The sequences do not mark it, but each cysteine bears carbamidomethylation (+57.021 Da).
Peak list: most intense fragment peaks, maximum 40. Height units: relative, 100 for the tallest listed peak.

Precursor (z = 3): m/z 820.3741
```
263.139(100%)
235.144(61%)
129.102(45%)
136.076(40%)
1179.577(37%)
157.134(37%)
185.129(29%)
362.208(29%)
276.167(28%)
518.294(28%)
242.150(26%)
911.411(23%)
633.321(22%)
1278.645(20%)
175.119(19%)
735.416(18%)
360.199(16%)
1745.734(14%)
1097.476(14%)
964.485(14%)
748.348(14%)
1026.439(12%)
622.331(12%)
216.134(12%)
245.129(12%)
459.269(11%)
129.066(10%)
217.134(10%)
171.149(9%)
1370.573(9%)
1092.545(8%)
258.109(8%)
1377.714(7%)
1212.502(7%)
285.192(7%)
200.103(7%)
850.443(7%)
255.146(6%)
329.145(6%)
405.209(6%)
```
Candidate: IAGAEGSKPFMGTDADYDDLETR 99%
PTMs: none | Molecular formula: C104H159N27O40S | Monoisotopic mass: 2458.0958 Da | Matched intensity: 49% | Cleavages seen: 14 of 22 | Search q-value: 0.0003 | Taxon: Treponema denticola | Neutral mass: 2458.100 Da | Order not fixed by the main ion series: I1-A2, A4-K8, P9-M11, G12-T13
Interpreted peaks: 129.066: int AG, 136.076: imm(Y), 157.134: a2, 175.119: y1, 185.129: b2, 200.103: int AGA, 216.134: int SK, 217.134: int PF-CO, 242.150: b3, 245.129: int PF, 258.109: int GAE, 276.167: y2, 329.145: int AGAE, 405.209: y3, 518.294: y4, 633.321: y5, 748.348: y6, 911.411: y7, 1026.439: y8, 1097.476: y9, 1212.502: y10, 1370.573: y12, 1745.734: y15
Likely interfering peptide: VYVVSQNDLYVANR, charge 2, m/z 820.43; its peaks: 263.139: b2, 360.199: y3, 362.208: b3, 459.269: y4, 622.331: y5, 735.416: y6, 850.443: y7, 964.485: y8, 1092.545: y9, 1179.577: y10, 1278.645: y11, 1377.714: y12

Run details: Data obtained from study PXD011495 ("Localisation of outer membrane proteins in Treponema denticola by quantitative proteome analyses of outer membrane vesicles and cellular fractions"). Sample species: Treponema denticola ATCC 35405. Conditions of this sample: strain: ATCC 35405. The digestion used trypsin. Acquisition: HCD on Q Exactive.